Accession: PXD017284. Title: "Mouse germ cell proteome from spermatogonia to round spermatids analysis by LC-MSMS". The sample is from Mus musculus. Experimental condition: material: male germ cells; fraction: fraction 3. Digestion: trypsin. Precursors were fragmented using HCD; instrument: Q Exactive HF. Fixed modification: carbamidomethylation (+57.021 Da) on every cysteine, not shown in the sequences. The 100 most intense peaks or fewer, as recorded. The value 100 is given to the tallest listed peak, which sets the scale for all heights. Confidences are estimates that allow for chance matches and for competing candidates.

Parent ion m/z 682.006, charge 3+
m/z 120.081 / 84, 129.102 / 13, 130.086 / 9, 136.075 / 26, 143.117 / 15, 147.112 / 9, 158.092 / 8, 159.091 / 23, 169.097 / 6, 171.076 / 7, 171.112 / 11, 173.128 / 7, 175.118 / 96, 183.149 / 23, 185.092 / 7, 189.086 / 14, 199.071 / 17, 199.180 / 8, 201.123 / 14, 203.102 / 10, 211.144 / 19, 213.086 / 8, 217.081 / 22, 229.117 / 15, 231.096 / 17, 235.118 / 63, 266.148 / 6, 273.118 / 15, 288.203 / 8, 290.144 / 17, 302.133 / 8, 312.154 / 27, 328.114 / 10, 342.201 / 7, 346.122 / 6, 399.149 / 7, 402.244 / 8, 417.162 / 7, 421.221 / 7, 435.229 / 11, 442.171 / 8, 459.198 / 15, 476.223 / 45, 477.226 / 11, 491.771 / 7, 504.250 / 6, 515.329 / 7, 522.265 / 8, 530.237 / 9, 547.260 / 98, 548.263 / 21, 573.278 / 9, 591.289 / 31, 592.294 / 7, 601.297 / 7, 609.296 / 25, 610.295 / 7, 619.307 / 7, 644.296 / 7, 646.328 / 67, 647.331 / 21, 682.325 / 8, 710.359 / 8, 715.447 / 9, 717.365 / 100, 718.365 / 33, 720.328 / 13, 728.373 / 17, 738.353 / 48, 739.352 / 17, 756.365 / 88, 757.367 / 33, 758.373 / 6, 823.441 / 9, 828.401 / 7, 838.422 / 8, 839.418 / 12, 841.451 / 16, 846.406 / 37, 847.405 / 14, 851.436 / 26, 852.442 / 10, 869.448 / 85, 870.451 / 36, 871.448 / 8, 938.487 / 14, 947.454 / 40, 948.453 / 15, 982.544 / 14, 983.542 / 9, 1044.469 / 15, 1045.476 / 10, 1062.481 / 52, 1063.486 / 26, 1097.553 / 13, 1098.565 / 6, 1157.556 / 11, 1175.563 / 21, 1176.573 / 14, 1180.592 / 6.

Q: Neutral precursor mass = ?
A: 2042.996 Da [(m/z − 1.00728) × 3].

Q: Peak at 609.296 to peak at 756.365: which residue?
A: Here the gap is 147.069, a match for phenylalanine (F) with its residue mass of 147.068.

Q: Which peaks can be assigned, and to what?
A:
y1 +R 175.118
y2 +D 290.144
y3 +W 476.223
y4 +A 547.260
y5 +V 646.328
y6 +A 717.365
y7 +E 846.406
y8 +T 947.454
y9 +D 1062.481
y10 +L 1175.563
b2 +HP 235.118
b4 +SV 421.221
b5 +T 522.265
b6 +S 609.296
b7 +F 756.365
b8 +I 869.448
b8++ 435.229
b9++ +L 491.771
b10 +D 1097.553
y1-NH3 158.092
y2-NH3 273.118
y3-NH3 459.198
y4-NH3 530.237
y7-H2O 828.401
y9-H2O 1044.469
y10-H2O 1157.556
b5-H2O 504.250
b6-H2O 591.289
b7-H2O 738.353
b8-H2O 851.436
b11-H2O 1180.592
a7 728.373
a8 841.451
internal-AV-CO 143.117
internal-TS-H2O 171.076
internal-AV 171.112
internal-VT-CO 173.128
internal-PS 185.092
internal-TS 189.086
internal-DT-H2O 199.071
internal-VT 201.123
internal-TE-CO 203.102
internal-TE-H2O 213.086
internal-DT 217.081
internal-LD 229.117
internal-TE 231.096
internal-TEA 302.133
internal-DTE-H2O 328.114
internal-ILD 342.201
internal-DTE 346.122
internal-DTEA 417.162
internal-PSVTSF 619.307
Imm-F 120.081
Imm-W 159.091
y3 M+1 477.226
y4 M+1 548.263
b6-H2O M+1 592.294
b6 M+1 610.295
y5 M+1 647.331
y6 M+1 718.365
b7-H2O M+1 739.352
b7 M+1 757.367
b7 M+2 758.373
y7 M+1 847.405
b8-H2O M+1 852.442
b8 M+1 870.451
b8 M+2 871.448
y8 M+1 948.453
y9-H2O M+1 1045.476
y9 M+1 1063.486
b10 M+1 1098.565
y10 M+1 1176.573

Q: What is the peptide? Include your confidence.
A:
1) HPSVTSFILDTEAVAWDR | very strong

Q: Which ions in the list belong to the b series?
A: b2, b4, b5, b6, b7, b8, b9 and b10.

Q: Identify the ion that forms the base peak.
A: The signal at m/z 717.365 is annotated y6: the last 6 residues (AVAWDR), charge 1+.

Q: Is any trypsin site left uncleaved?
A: Count: 0.